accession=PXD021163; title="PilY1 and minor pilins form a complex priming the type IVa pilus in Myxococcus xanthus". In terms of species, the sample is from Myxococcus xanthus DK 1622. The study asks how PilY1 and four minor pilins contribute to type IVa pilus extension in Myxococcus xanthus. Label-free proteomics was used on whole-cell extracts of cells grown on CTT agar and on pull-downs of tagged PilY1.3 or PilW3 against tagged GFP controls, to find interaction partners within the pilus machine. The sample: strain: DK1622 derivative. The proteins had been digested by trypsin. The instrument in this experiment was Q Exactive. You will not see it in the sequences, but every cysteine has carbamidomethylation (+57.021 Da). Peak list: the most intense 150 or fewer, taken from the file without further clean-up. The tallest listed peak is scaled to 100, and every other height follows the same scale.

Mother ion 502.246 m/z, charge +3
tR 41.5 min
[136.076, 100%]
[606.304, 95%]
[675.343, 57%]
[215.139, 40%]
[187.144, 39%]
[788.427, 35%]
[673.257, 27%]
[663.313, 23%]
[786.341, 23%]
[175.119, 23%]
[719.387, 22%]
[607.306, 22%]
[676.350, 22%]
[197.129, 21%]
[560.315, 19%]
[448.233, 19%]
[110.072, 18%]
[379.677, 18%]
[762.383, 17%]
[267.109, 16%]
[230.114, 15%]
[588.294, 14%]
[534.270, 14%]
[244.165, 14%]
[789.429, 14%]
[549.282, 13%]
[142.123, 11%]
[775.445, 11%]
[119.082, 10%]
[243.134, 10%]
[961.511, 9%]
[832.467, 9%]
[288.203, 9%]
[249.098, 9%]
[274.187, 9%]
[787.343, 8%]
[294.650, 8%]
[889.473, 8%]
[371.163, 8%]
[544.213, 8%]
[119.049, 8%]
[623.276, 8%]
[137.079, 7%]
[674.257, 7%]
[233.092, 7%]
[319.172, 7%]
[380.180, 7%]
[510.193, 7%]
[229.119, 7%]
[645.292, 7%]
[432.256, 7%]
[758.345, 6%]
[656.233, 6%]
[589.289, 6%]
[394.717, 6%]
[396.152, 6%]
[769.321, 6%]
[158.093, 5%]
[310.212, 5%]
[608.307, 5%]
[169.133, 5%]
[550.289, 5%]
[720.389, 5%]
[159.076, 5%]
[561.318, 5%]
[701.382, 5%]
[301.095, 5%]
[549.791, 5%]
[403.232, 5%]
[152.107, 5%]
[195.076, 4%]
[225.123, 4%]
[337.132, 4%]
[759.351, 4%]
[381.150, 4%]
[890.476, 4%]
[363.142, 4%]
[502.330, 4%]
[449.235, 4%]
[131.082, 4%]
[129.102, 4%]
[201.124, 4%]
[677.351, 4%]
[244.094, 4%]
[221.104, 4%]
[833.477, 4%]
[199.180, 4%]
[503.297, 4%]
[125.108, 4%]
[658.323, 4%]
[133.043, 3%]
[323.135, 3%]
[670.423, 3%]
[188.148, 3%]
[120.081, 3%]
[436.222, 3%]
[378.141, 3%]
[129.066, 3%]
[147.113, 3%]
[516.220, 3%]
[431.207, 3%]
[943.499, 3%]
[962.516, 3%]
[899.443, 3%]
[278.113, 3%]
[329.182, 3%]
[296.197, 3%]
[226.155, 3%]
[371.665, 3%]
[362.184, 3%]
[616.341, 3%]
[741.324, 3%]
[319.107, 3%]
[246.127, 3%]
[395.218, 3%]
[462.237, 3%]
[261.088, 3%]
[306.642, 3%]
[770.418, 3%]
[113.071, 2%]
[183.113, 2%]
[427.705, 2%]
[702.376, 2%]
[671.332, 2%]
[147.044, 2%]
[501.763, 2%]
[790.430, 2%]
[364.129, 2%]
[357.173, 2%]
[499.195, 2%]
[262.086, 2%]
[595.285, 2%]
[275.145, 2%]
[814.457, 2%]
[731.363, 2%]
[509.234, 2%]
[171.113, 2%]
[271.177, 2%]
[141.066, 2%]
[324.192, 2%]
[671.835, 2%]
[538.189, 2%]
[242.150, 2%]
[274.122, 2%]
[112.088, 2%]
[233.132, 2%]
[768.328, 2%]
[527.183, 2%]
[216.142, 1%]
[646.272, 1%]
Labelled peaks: 175.119 -> y1 | 288.203 -> y2 | 448.233 -> y3 | 549.282 -> y4 | 275.145 -> y4^2 | 606.304 -> y5 | 719.387 -> y6 | 832.467 -> y7 | 961.511 -> y8 | 549.791 -> y9^2 | 671.332 -> y11^2 | 278.113 -> b2 | 544.213 -> b4 | 673.257 -> b5 | 337.132 -> b5^2 | 786.341 -> b6 | 158.093 -> y1-NH3 | 271.177 -> y2-NH3 | 431.207 -> y3-NH3 | 588.294 -> y5-H2O | 294.650 -> y5-H2O^2 | 701.382 -> y6-H2O | 814.457 -> y7-H2O | 943.499 -> y8-H2O | 261.088 -> b2-NH3 | 527.183 -> b4-NH3 | 656.233 -> b5-NH3 | 768.328 -> b6-H2O | 769.321 -> b6-NH3 | 516.220 -> a4 | 758.345 -> a6 | 131.082 -> int(GT-CO) | 141.066 -> int(GT-H2O) | 159.076 -> int(GT) | 171.113 -> int(IG) | 244.094 -> int(NE) | 246.127 -> int(CL-CO) | 249.098 -> int(EH-H2O) | 262.086 -> int(TC) | 267.109 -> int(EH) | 274.122 -> int(CL) | 301.095 -> int(GTC-H2O) | 319.107 -> int(GTC) | 363.142 -> int(NEH-H2O) | 378.141 -> int(EHE-H2O) | 381.150 -> int(NEH) | 396.152 -> int(EHE) | 509.234 -> int(EHEL) | 510.193 -> int(NEHE) | 110.072 -> H immonium | 112.088 -> R-NH3 immonium | 133.043 -> C(cam) immonium | 136.076 -> Y immonium | 137.079 -> Y immonium M+1 | 449.235 -> y3 M+1 | 550.289 -> y9^2 M+1 | 607.306 -> y5 M+1 | 608.307 -> y5 M+2 | 671.835 -> y11^2 M+1 | 674.257 -> b5 M+1 | 720.389 -> y6 M+1 | 759.351 -> a6 M+1 | 787.343 -> b6 M+1 | 833.477 -> y7 M+1 | 962.516 -> y8 M+1
Peptide: YNEHELIGTCLR (confidence 99%)
Mods: only the fixed ones
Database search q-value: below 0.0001
From protein: Proline--tRNA ligase (proS, Q1CXV1)
Protein positions: 343-354
Order taken from the database: none
Apparently also in the isolation window: ELVEMEVR (2+), giving 243.134 -> b2 | 274.187 -> y2 | 403.232 -> y3 | 534.270 -> y4 | 663.313 -> y5 | 762.383 -> y6